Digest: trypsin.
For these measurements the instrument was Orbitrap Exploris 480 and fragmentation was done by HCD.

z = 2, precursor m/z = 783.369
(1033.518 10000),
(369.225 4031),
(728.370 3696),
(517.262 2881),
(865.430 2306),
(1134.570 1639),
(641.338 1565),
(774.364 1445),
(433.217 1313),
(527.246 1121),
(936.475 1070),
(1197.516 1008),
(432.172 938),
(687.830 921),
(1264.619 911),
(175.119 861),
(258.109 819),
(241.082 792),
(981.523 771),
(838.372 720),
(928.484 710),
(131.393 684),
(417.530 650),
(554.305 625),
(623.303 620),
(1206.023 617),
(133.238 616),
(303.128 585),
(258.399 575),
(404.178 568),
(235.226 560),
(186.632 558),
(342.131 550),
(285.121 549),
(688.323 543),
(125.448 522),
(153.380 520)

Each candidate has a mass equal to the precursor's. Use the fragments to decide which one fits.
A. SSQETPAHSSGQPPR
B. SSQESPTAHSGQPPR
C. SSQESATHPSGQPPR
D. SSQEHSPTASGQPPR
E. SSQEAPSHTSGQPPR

A, i.e. SSQETPAHSSGQPPR. Match counts for b and y ions: 15 for A, 8 for B, 8 for C, 8 for D and 8 for E.

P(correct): 99%
Labelled peaks: 175.119: y_1 | 369.225: y_3 | 554.305: y_5 | 641.338: y_6 | 728.370: y_7 | 865.430: y_8 | 433.217: y_8^2 | 936.475: y_9 | 1033.518: y_10 | 517.262: y_10^2 | 1134.570: y_11 | 303.128: b_3 | 432.172: b_4 | 838.372: b_8 | 1197.516: b_12 | 623.303: y_12-H2O^2 | 687.830: y_13-NH3^2 | 285.121: b_3-H2O | 404.178: a_4 | 774.364: precursor-H2O^2 | 258.109: QE internal